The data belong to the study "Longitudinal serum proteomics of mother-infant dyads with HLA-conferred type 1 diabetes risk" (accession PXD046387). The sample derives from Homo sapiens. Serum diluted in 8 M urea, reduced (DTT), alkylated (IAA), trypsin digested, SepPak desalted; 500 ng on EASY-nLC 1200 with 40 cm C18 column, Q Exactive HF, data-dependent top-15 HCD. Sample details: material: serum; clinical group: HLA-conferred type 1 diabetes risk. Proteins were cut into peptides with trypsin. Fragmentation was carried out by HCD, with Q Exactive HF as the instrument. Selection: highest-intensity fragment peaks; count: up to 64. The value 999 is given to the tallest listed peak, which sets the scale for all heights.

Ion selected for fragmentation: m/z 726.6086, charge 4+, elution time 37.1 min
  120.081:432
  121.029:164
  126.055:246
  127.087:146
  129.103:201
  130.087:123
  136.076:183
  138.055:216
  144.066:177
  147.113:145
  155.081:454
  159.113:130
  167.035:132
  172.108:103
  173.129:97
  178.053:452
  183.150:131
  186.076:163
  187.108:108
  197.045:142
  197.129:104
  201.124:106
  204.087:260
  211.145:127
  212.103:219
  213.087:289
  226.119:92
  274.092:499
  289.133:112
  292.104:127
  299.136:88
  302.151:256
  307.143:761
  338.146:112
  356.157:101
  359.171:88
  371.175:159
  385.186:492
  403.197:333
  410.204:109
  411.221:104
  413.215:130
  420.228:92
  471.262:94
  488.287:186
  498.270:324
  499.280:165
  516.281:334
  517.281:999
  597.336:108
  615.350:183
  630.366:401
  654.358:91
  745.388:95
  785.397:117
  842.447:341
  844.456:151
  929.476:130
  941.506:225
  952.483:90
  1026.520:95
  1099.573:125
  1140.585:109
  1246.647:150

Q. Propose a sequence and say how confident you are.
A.
#1 PGFTIVGPNSVQC[+57.0215]YHFGLSPDLPIC[+57.0215]K, 99%

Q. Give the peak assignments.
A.
imm(F)	120.081
a2	127.087
y1-H2O	129.103
y1-NH3	130.087
imm(Y)	136.076
y1	147.113
b2	155.081
int SV-CO	159.113
int LS-CO	173.129
int LP-CO	183.150
int SV	187.108
int LS	201.124
int LP	211.145
int PN	212.103
int PD	213.087
y2-H2O	289.133
int PNS	299.136
b3	302.151
y2	307.143
int GPNS	356.157
int PIC[+57.0215]	371.175
b4-H2O	385.186
b4	403.197
y7-NH3++	413.215
y3	420.228
a5	488.287
b5-H2O	498.270
b5	516.281
y4	517.281
b6-H2O	597.336
b6	615.350
y5	630.366
b7-H2O	654.358
y6	745.388
y7	842.447
y8	929.476
b10-H2O	952.483
y10	1099.573
y11	1246.647

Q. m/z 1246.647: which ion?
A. The peak at m/z 1246.647 belongs to y11, i.e. the last 11 residues (FGLSPDLPICK), charge 1+.

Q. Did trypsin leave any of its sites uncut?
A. No missed cleavages.

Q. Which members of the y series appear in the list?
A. y1, y2, y3, y4, y5, y6, y7, y8, y10 and y11.

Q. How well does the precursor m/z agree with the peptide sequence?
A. Taking 726.6109 as the calculated m/z, the error equals -3.2 ppm.